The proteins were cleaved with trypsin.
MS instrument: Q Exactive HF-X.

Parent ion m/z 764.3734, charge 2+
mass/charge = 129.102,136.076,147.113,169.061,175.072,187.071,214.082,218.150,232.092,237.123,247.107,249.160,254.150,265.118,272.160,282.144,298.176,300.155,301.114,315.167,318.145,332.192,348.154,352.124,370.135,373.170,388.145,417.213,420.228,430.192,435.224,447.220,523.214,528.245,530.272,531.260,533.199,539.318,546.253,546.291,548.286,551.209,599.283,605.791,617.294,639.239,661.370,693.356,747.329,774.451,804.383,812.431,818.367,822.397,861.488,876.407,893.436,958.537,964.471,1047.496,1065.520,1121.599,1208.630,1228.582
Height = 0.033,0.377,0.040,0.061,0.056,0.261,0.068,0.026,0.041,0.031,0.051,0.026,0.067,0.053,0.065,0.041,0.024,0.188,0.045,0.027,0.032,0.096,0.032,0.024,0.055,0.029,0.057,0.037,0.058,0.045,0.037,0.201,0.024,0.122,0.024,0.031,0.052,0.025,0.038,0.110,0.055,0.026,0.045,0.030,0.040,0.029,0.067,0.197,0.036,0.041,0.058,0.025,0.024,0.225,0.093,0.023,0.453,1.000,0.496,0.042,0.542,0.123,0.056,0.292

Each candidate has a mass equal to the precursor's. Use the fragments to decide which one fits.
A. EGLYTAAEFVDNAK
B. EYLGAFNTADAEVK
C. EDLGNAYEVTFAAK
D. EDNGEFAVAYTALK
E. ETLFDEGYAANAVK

Choice A, EGLYTAAEFVDNAK. b and y ions matched in the spectrum: 13 for A, 2 for B, 2 for C, 1 for D and 1 for E.

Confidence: almost certain
What each peak is: 129.102 [y(1)-H2O] | 136.076 [imm Y] | 147.113 [y(1)] | 169.061 [b(2)-H2O] | 187.071 [b(2)] | 218.150 [y(2)] | 237.123 [YT-CO internal] | 247.107 [YT-H2O internal] | 265.118 [YT internal] | 272.160 [a(3)] | 282.144 [b(3)-H2O] | 300.155 [b(3)] | 301.114 [DNA internal] | 315.167 [y(3)-NH3] | 332.192 [y(3)] | 348.154 [AEF internal] | 373.170 [TAAE internal] | 430.192 [y(4)-NH3] | 435.224 [GLYT internal] | 447.220 [y(4)] | 546.253 [b(5)-H2O] | 546.291 [y(5)] | 605.791 [y(11)-H2O 2+] | 617.294 [b(6)-H2O] | 693.356 [y(6)] | 804.383 [y(7)-H2O] | 822.397 [y(7)] | 876.407 [y(8)-NH3] | 893.436 [y(8)] | 964.471 [y(9)] | 1065.520 [y(10)] | 1228.582 [y(11)]